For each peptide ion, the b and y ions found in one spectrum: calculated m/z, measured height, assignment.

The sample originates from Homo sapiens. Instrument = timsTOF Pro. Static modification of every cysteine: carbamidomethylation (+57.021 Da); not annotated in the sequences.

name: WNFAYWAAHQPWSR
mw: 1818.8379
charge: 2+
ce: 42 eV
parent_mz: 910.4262
mzs: [448.198, 519.235, 545.283, 673.342, 682.298, 810.401, 868.378, 881.438, 952.475, 1138.554, 1147.511, 1301.617]
intensities: [51, 49, 21, 47, 72, 24, 26, 34, 100, 47, 28, 29]
assignment: ["b3", "b4", "y4", "y5", "b5", "y6", "b6", "y7", "y8", "y9", "b9", "y10"]

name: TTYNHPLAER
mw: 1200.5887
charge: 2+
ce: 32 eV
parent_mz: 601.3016
mzs: [585.336, 617.268, 722.394, 836.437, 999.501, 1100.548]
intensities: [88, 57, 50, 42, 100, 65]
assignment: ["y5", "b5", "y6", "y7", "y8", "y9"]

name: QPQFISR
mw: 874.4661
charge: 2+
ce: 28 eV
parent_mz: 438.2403
mzs: [262.151, 375.235, 522.303, 650.362, 701.362, 747.415]
intensities: [37, 35, 79, 100, 41, 35]
assignment: ["y2", "y3", "y4", "y5", "b6", "y6"]

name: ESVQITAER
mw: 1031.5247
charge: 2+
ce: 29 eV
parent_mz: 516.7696
mzs: [304.162, 375.199, 476.246, 589.330, 717.389, 816.457]
intensities: [42, 43, 100, 44, 56, 17]
assignment: ["y2", "y3", "y4", "y5", "y6", "y7"]

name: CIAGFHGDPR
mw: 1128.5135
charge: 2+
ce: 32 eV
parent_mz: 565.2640
mzs: [272.172, 444.220, 581.279, 686.308, 785.369, 856.406, 858.356]
intensities: [81, 36, 78, 75, 62, 57, 100]
assignment: ["y2", "y4", "y5", "b6", "y7", "y8", "b8"]

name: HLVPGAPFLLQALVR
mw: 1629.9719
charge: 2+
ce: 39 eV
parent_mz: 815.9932
mzs: [251.150, 350.219, 575.330, 699.451, 932.535, 1056.656, 1127.693, 1184.715, 1281.768, 1380.836]
intensities: [90, 72, 25, 19, 28, 62, 50, 35, 100, 55]
assignment: ["b2", "b3", "b6", "y6", "b9", "y9", "y10", "y11", "y12", "y13"]

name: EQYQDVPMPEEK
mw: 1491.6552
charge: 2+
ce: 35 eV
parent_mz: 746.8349
mzs: [258.108, 502.251, 633.291, 664.257, 730.344, 763.326, 829.412, 860.378, 944.439, 1072.498, 1217.514, 1235.561]
intensities: [7, 51, 20, 26, 100, 27, 29, 20, 28, 15, 15, 34]
assignment: ["b2", "y4", "y5", "b5", "y6", "b6", "y7", "b7", "y8", "y9", "b10", "y10"]

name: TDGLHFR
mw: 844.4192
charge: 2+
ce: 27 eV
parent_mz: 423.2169
mzs: [217.082, 274.103, 322.187, 459.246, 524.246, 572.330, 629.352, 671.315, 744.379]
intensities: [6, 22, 39, 100, 8, 24, 38, 3, 76]
assignment: ["b2", "b3", "y2", "y3", "b5", "y4", "y5", "b6", "y6"]

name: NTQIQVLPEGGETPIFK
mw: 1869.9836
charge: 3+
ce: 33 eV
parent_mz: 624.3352
mzs: [294.181, 344.156, 407.265, 457.241, 504.318, 537.777, 585.299, 684.367, 791.430, 797.452, 848.451, 977.494, 1074.547]
intensities: [84, 77, 57, 89, 82, 97, 15, 84, 78, 38, 60, 70, 100]
assignment: ["y2", "b3", "y3", "b4", "y4", "y10^2", "b5", "b6", "y7", "b7", "y8", "y9", "y10"]